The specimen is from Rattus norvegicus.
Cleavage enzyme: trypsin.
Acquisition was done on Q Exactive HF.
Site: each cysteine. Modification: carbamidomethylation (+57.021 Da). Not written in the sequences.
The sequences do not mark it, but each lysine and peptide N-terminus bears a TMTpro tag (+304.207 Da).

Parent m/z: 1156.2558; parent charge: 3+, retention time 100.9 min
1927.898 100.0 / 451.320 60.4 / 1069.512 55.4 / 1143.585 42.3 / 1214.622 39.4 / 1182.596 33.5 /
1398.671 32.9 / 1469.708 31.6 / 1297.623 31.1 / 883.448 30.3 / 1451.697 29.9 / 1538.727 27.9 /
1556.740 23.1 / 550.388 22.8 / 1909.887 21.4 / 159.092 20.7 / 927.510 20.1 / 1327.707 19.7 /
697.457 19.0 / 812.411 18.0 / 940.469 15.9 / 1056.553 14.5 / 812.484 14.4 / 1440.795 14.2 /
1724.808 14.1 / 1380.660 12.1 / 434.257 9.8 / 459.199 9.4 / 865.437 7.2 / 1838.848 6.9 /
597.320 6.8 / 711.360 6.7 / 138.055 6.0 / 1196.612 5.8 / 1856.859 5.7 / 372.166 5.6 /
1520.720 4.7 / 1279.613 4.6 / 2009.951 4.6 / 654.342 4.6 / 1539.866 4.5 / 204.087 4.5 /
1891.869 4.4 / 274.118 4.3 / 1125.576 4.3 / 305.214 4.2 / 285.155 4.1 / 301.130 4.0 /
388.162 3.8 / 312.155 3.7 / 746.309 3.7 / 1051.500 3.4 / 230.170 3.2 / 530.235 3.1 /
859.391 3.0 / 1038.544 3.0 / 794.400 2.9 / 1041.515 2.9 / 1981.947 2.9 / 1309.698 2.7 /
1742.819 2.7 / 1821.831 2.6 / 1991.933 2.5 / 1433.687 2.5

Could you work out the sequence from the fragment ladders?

From precursor m/z 1156.2558 and charge 3+, the neutral mass comes to 3465.746 Da.

Stepping through the y ions from the C-terminus, beginning from water plus a proton (19.018):
y1 451.320: +432.302 = K(+304.21)
y2 550.388: +99.068 = V
y3 697.457: +147.069 = F
y4 812.484: +115.027 = D
y5 927.510: +115.026 = D
y6 1056.553: +129.043 = E
y7 1143.585: +87.032 = S
y8 1214.622: +71.037 = A
y9 1327.707: +113.085 = L/I
y10 1440.795: +113.088 = L/I
y11 1539.866: +99.071 = V
MH+ minus the last y ion: 1926.89 = an open gap

b fragments, read from the N-terminus, starting with one proton (1.007):
b1 434.257: +433.250 = E with the terminal +304.21
b2 597.320: +163.063 = Y
b3 654.342: +57.022 = G
b4 711.360: +57.018 = G
b5 812.411: +101.051 = T
b6 883.448: +71.037 = A
b7 940.469: +57.021 = G
b8 1069.512: +129.043 = E
b9 1182.596: +113.084 = L/I
b10 1297.623: +115.027 = D
b11 1398.671: +101.048 = T
b12 1469.708: +71.037 = A
b13 1556.740: +87.032 = S
b14 1742.819: +186.079 = W
b15 1856.859: +114.040 = N
b16 1927.898: +71.039 = A

Calculated mass 3465.744 Da; matched peptide EYGGTAGELDTASWNAVLLASEDDFVK. Note that the steps do not separate L from I.

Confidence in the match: 0.99
Labelled peaks:
imm W	159.092
int. SW	274.118
int. NAV	285.155
int. WN	301.130
tag ion	305.214
int. WNA	372.166
int. SWN	388.162
b1+	434.257
y1+	451.320
int. ASWN	459.199
y2+	550.388
b2+	597.320
b3+	654.342
y3+	697.457
b4+	711.360
b5-H2O+	794.400
b5+	812.411
y4+	812.484
b6-H2O+	865.437
b6+	883.448
y5+	927.510
b7+	940.469
y6-H2O+	1038.544
a8+	1041.515
b8-H2O+	1051.500
y6+	1056.553
b8+	1069.512
y7-H2O+	1125.576
y7+	1143.585
b9+	1182.596
y8-H2O+	1196.612
y8+	1214.622
b10-H2O+	1279.613
b10+	1297.623
y9-H2O+	1309.698
y9+	1327.707
b11-H2O+	1380.660
b11+	1398.671
y10+	1440.795
b12-H2O+	1451.697
b12+	1469.708
b13-H2O+	1538.727
y11+	1539.866
b13+	1556.740
b14-H2O+	1724.808
b14+	1742.819
b15-H2O+	1838.848
b15+	1856.859
b16-H2O+	1909.887
b16+	1927.898
b17-NH3+	2009.951